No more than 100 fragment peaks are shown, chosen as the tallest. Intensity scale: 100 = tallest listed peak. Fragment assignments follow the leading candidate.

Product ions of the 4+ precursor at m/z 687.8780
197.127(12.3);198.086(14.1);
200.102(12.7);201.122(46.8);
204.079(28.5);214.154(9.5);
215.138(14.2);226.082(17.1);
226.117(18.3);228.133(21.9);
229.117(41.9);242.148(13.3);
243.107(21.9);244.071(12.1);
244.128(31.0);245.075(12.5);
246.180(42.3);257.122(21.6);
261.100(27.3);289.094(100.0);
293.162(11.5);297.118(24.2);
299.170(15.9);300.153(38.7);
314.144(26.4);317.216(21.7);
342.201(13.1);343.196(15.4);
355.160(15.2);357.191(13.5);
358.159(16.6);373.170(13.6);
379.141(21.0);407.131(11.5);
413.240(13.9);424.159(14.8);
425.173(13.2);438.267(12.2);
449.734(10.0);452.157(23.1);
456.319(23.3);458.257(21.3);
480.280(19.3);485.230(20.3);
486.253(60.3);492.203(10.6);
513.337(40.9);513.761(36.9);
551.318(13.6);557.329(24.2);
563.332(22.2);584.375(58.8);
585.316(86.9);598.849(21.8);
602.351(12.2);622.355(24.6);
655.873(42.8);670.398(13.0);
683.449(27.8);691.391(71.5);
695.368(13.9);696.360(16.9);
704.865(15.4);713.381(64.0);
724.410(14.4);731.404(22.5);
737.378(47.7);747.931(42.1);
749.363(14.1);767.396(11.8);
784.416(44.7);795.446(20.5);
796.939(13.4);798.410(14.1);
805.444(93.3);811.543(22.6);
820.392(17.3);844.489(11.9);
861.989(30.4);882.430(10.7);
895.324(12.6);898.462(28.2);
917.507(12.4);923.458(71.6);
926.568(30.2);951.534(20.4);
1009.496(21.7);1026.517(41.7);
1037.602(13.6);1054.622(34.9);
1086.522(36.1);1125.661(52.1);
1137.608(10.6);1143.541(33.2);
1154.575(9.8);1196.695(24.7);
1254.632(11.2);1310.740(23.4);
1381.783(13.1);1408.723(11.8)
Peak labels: 246.18 y2 +VK, 456.32 y4 +PL, 513.34 y5 +G, 584.38 y6 +A, 683.45 y7 +V, 811.54 y8 +K, 926.57 y9 +D, 1054.62 y10 +Q, 1125.66 y11 +A, 563.33 y11^2, 1196.70 y12 +A, 598.85 y12^2, 1310.74 y13 +N, 655.87 y13^2, 1381.78 y14 +A, 691.39 y14^2, 747.93 y15^2 +L, 805.44 y16^2 +D, 861.99 y17^2 +L, 244.13 b2 +KD, 373.17 b3 +E, 486.25 b4 +I, 585.32 b5 +V, 293.16 b5^2, 713.38 b6 +Q, 357.19 b6^2, 784.42 b7 +A, 898.46 b8 +N, 449.73 b8^2, 1026.52 b9 +Q, 513.76 b9^2, 1254.63 b11 +LD, 1037.60 y10-NH3, 796.94 y16-NH3^2, 917.51 y18-NH3^2, 226.12 b2-H2O, 355.16 b3-H2O, 695.37 b6-H2O, 696.36 b6-NH3, 767.40 b7-NH3, 1009.50 b9-NH3, 458.26 a4, 557.33 a5, 200.10 int QA, 201.12 int LD-CO, 214.15 int QL-CO, 228.13 int VQ, 229.12 int LD, 242.15 int QL, 243.11 int NQ, 245.08 int DE, 257.12 int ANA, 299.17 int VQA, 300.15 int DLA, 314.14 int QAN, 342.20 int EIV, 343.20 int DKV, 358.16 int DEI, 413.24 int LDLA
Peptide matches:
  KDEIVQANQLDLANAAQDKVAGPLVK, 0.99
Modifications: none; Elemental formula: C119H202N34O40; Calculated mass: 2747.4818 Da; Error: +0.4 ppm; Share of listed intensity explained: 66%; Cleavages seen: 22 of 25; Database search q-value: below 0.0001; From protein: Delta-1-pyrroline-5-carboxylate synthase (P5CS, B7GBH2); Position in protein: 352-377; Protein's organism: Phaeodactylum tricornutum; Observed mass: 2747.483 Da

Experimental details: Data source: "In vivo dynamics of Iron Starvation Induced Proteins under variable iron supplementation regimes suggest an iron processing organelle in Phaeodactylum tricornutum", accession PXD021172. Sample: Phaeodactylum tricornutum. The sample: material: cells. Cleaved with trypsin. Spectra were acquired on Q Exactive Plus.